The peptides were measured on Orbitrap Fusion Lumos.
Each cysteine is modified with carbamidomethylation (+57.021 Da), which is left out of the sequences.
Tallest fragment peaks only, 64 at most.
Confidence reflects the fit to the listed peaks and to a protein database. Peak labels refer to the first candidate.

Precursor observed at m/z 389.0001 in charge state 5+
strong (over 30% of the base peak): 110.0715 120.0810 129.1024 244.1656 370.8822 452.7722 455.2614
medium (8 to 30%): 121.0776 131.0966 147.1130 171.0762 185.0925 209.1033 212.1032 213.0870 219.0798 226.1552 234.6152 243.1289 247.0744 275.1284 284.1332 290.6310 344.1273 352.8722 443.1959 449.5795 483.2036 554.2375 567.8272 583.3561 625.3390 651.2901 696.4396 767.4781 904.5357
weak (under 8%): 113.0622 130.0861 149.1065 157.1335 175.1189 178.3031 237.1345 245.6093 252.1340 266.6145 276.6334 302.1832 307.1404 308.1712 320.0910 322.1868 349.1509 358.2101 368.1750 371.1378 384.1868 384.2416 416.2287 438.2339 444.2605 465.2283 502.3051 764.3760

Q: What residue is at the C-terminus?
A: K = lysine.

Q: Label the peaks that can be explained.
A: y1 +K = 147.1130, y2 +P = 244.1656, y3 +N = 358.2101, y4 +P = 455.2614, y5 +K = 583.3561, y6 +L = 696.4396, y7 +A = 767.4781, y7++ = 384.2416, y8 +H = 904.5357, y8++ = 452.7722, y8+++ = 302.1832, y9++ +V = 502.3051, y10++ +M = 567.8272, y11++ +D = 625.3390, y12+++ +P = 449.5795, b3 +DGM[Oxidation] = 320.0910, y1-H2O = 129.1024, y1-NH3 = 130.0861, y2-H2O = 226.1552, y4-NH3 = 438.2339, y8-NH3++ = 444.2605, b4-CH4SO = 384.1868, PD-CO internal = 185.0925, HA internal = 209.1033, PN internal = 212.1032, PD internal = 213.0870, DM-CO internal = 219.0798, VH internal = 237.1345, DM internal = 247.0744, VHA internal = 308.1712, HAL internal = 322.1868, PDM internal = 344.1273, MVH internal = 368.1750, PDMV internal = 443.1959, DMVH internal = 483.2036, PDMVHA internal = 651.2901, imm H = 110.0715, imm F = 120.0810

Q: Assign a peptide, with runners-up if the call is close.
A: DGM[Oxidation]KFPDMVHALKPNPK (98%)

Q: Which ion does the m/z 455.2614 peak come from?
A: At m/z 455.2614 the ion is y4, which denotes the last 4 residues (PNPK), charge 1+.

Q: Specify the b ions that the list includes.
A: b3.

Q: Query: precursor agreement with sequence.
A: Calc. m/z 389.0002, error -0.4 ppm.